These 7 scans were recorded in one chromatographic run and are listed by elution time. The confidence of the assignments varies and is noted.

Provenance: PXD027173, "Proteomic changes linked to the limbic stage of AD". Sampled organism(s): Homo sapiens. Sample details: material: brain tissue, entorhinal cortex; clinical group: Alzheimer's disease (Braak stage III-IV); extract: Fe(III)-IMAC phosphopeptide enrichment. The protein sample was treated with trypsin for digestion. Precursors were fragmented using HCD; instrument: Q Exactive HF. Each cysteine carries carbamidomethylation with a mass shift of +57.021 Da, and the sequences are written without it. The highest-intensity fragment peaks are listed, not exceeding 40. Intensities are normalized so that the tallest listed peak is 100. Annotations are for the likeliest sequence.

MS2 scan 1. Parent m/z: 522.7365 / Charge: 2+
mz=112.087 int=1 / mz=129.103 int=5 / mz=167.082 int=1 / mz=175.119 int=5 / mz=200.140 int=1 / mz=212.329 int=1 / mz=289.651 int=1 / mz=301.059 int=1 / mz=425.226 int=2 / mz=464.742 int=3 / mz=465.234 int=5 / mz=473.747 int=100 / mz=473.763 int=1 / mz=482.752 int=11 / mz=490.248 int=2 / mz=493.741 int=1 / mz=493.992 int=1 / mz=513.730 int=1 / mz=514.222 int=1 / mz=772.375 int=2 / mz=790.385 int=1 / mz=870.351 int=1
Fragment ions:
112.087,imm(R-NH3)
175.119,y1
425.226,b4-H3PO4
473.747,parent-H3PO4(2+)
513.730,parent-H2O(2+)
514.222,parent-NH3(2+)
772.375,b7-H3PO4
790.385,y7-H3PO4
870.351,b7
Assignment: RAQS(+79.97)FAER
Estimated probability: 0.90

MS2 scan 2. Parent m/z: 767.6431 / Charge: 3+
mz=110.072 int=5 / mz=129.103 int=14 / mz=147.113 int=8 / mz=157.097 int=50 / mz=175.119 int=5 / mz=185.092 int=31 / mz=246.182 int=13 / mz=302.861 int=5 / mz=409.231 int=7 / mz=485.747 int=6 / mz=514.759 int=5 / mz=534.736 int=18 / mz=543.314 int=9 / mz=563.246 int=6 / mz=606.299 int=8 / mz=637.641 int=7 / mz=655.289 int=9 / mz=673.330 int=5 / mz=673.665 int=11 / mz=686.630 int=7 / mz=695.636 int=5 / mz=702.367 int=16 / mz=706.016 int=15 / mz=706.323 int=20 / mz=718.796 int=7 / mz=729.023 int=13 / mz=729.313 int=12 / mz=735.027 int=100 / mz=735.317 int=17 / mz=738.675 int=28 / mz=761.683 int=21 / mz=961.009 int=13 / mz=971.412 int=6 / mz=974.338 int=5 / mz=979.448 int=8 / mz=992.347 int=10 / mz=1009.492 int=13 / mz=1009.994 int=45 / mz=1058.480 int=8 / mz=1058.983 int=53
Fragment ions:
110.072,imm(H)
175.119,y1
409.231,y3
485.747,y9-H3PO4(2+)
534.736,y9(2+)
563.246,y10(2+)
606.299,y12-H3PO4(2+)
655.289,y12(2+)
971.412,y8
974.338,b9-H2O
992.347,b9
Assignment: HS(+79.97)TPSNSSNPSGPPSPNS(+79.97)PHR
Estimated probability: 0.25
Next best: HST(+79.97)PSNSSNPSGPPSPNS(+79.97)PHR (0.15); HSTPS(+79.97)NSSNPSGPPSPNS(+79.97)PHR (0.10); HS(+79.97)TPSNSSNPSGPPS(+79.97)PNSPHR (0.10); another sequence or form (0.40)
Same sequence; the site is what is uncertain.

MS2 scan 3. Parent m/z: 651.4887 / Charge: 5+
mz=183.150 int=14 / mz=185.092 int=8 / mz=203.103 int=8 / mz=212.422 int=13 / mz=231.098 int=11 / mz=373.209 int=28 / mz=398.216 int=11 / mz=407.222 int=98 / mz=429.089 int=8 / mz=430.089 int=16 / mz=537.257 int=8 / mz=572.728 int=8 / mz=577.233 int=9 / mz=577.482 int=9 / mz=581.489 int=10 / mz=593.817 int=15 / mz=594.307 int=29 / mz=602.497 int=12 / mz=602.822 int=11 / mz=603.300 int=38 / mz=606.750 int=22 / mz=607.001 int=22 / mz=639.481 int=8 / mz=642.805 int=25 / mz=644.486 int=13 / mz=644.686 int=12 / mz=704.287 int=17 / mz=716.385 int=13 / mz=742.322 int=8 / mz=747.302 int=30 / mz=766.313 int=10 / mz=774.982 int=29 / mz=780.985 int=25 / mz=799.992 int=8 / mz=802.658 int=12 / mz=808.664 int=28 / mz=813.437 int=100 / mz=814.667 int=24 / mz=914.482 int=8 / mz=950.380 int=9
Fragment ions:
203.103,a2
231.098,b2
373.209,y3
398.216,y7-H2O(2+)
407.222,y7(2+)
603.300,y5
716.385,y6
766.313,b13(2+)
813.437,y7
914.482,y8
Assignment: TEEERT(+79.97)PNHDGGKHTEPNETTPLTEPEK
Estimated probability: 0.70
Next best: TEEERTPNHDGGKHT(+79.97)EPNETTPLTEPEK (0.10); T(+79.97)EEERTPNHDGGKHTEPNETTPLTEPEK (0.05); another sequence or form (0.15)
Same sequence; the site is what is uncertain.

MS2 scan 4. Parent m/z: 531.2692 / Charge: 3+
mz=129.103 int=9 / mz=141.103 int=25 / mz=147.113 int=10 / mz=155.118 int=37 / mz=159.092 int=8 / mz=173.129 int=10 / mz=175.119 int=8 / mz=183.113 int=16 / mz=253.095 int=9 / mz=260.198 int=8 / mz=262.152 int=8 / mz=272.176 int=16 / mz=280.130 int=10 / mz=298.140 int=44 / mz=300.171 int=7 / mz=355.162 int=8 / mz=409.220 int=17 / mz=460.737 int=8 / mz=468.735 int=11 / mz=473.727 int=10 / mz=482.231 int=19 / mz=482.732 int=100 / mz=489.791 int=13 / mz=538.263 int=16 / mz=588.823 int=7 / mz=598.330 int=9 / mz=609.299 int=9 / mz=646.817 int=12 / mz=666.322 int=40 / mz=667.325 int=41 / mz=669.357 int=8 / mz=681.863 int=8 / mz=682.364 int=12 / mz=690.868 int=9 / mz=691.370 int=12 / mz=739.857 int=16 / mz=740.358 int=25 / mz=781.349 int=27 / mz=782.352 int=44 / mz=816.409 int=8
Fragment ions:
129.103,y1-H2O
147.113,y1
159.092,imm(W)
260.198,y2
272.176,a2
300.171,b2
489.791,y8-H3PO4(2+)
646.817,y10(2+)
690.868,y11-H3PO4(2+)
691.370,y11-H3PO4(2+)+i
739.857,y11(2+)
740.358,y11(2+)+i
Assignment: IWDTT(+79.97)QKEHLLK
Estimated probability: 0.85
Next best: another sequence or form (0.15)

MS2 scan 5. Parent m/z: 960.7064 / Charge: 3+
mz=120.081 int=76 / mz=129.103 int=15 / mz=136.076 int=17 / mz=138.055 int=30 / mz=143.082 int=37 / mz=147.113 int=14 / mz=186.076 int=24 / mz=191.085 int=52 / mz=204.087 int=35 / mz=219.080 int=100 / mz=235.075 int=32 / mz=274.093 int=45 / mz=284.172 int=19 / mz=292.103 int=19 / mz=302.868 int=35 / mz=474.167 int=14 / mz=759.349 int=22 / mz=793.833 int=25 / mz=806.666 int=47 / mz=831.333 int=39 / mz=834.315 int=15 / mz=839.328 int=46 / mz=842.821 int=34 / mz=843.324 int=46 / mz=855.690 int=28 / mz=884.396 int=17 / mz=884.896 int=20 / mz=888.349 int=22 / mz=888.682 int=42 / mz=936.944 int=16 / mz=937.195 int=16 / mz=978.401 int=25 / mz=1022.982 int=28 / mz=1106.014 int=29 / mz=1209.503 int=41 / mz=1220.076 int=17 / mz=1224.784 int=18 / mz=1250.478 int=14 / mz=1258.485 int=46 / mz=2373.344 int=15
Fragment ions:
120.081,imm(F)
129.103,y1-H2O
147.113,y1
191.085,a2
219.080,b2
284.172,y2
474.167,internal PSCE
759.349,y6
793.833,y14-H3PO4(2+)
834.315,y14-NH3(2+)
842.821,y14(2+)
843.324,y14(2+)+i
Assignment: SMFPSCEGTAQPLDNS(+79.97)M(+15.99)GDSDCLHK
Estimated probability: 0.55
Next best: another sequence or form (0.45)

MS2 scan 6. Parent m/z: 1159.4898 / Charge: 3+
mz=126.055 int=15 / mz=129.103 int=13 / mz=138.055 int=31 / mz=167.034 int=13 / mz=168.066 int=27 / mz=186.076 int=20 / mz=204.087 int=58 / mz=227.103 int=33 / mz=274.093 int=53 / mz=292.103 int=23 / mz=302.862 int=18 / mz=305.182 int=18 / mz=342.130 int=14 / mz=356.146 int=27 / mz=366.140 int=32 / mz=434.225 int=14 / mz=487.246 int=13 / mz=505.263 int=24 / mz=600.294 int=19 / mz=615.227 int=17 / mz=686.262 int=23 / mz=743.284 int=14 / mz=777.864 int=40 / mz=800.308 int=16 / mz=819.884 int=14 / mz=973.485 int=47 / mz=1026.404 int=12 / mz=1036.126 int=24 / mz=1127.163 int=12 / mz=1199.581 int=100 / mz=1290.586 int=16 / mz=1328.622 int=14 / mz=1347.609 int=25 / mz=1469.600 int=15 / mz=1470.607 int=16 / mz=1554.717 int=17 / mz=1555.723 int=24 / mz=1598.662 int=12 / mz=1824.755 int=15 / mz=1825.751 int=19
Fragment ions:
129.103,y1-H2O
227.103,internal PE
305.182,y3
342.130,internal PDE
356.146,internal PEE
434.225,y4
487.246,y9(2+)
505.263,y5
600.294,y11(2+)
615.227,b6
686.262,b7
743.284,b8
777.864,y14(2+)
800.308,b9
973.485,y9
1026.404,b11
1199.581,y11
1328.622,y12
1469.600,b16
1470.607,b16+i
1554.717,y14
1555.723,y14+i
1824.755,b20-H3PO4
1825.751,b20-H3PO4+i
Assignment: ASDPDEAGGPEGSEAVQS(+79.97)GTPEEPEPELEAEASK
Estimated probability: 0.55
Next best: ASDPDEAGGPEGSEAVQSGT(+79.97)PEEPEPELEAEASK (0.30); ASDPDEAGGPEGS(+79.97)EAVQSGTPEEPEPELEAEASK (0.10)
Same sequence; the site is what is uncertain.

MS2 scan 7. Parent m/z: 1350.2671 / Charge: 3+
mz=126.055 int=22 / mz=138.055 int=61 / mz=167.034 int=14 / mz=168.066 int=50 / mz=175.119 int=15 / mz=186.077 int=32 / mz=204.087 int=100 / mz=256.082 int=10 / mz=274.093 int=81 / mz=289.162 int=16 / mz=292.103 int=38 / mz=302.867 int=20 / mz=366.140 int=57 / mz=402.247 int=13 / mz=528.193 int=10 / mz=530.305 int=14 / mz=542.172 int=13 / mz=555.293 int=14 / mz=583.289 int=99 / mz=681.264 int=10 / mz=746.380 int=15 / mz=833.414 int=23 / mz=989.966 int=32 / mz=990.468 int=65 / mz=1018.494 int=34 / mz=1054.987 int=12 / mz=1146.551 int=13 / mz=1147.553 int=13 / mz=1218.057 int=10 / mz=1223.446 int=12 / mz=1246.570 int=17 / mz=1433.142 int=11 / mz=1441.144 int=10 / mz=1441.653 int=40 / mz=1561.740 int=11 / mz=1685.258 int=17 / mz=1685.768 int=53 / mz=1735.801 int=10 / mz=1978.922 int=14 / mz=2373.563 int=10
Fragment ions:
175.119,y1
289.162,y2
402.247,y3
530.305,y4
583.289,b6-H3PO4
681.264,b6
746.380,y6
833.414,y7
989.966,y20(2+)
990.468,y20(2+)+i
1018.494,y9
1146.551,y10
1147.553,y10+i
1218.057,y24(2+)
1246.570,y25(2+)
1441.144,y28(2+)
1978.922,y20
Assignment: S(+79.97)PPYGVPTTSTPYEGPTEEPFSSGGGGSVQGQSSEQLNR
Estimated probability: 0.85
Next best: another sequence or form (0.15)